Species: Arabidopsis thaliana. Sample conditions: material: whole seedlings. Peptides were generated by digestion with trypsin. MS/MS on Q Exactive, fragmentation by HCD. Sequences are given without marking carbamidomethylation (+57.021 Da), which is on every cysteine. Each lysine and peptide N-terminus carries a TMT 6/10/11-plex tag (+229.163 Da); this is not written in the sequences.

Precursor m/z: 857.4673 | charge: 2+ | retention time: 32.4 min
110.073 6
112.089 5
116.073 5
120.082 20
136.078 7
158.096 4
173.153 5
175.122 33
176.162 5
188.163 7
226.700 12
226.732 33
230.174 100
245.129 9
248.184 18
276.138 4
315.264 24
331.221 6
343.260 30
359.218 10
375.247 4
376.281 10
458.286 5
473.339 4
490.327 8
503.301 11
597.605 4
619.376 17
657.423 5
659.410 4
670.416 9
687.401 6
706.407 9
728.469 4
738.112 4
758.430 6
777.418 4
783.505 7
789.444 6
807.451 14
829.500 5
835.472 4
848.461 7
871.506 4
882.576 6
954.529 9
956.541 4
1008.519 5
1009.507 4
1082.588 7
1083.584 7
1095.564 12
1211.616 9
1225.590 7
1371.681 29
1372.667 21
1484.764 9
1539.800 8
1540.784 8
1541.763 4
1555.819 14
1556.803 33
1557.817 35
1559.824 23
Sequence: IFESTFQEQLSR
Chance of being right: 99%
Molecular formula: C74[13C]4H121N18[15N]O24 | Precursor mass error: +15.4 ppm | Matched intensity: 56% | Bond coverage: 10 of 11 | Source protein: 2-oxoadipate dioxygenase/decarboxylase, chloroplastic (At1g07040, Q9LMJ7) | Residues: 357-368 | Taxon: Arabidopsis thaliana | Measured neutral mass: 1712.920 Da | Order taken from the database: L10-S11
Fragment ions: y1 (175.122), y3 (375.247), y4 (503.301), y8 (1008.519), y9 (1095.564), y11 (1371.681), b1 (343.260), b2 (490.327), b3 (619.376), b4 (706.407), b5 (807.451), b6 (954.529), b7 (1082.588), b8 (1211.616), b11 (1539.800), y1-NH3 (158.096), y2-NH3 (245.129), b5-H2O (789.444), a1 (315.264), precursor-H2O^2 (848.461), Imm-R-NH3 (112.089), Imm-F (120.082), cleaved tag (230.174), y8+i (1009.507), b7+i (1083.584), y11+i (1372.667), b11+i (1540.784), b11+2i (1541.763)